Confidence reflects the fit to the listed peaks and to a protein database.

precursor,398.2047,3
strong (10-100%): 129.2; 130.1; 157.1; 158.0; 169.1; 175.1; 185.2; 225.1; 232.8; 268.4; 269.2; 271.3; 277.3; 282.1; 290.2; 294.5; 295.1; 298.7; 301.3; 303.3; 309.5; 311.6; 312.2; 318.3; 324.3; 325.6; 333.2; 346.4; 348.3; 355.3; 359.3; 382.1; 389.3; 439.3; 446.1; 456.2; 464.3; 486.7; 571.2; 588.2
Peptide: RATSHS[Phospho]GLKR
Confidence: 0.50
Other contenders: RATS[Phospho]HSGLKR [0.10]; something unlisted [0.40]
These differ only in where the modification sits.
Precursor neutral mass: 1191.592 Da
Annotated peaks for the leading candidate:
a1	129.2
y1-H2O	157.1
y1	175.1
b5^3	185.2
b5^2	277.3
y2	303.3
y9^3	346.4
b7^2 or y6^2	389.3
b8^2	446.1

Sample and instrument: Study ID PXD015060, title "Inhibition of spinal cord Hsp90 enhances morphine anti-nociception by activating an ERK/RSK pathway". Derived from Mus musculus. The instrument in this experiment was Orbitrap Fusion Lumos. The fragment scans are low resolution (about ±0.5 m/z).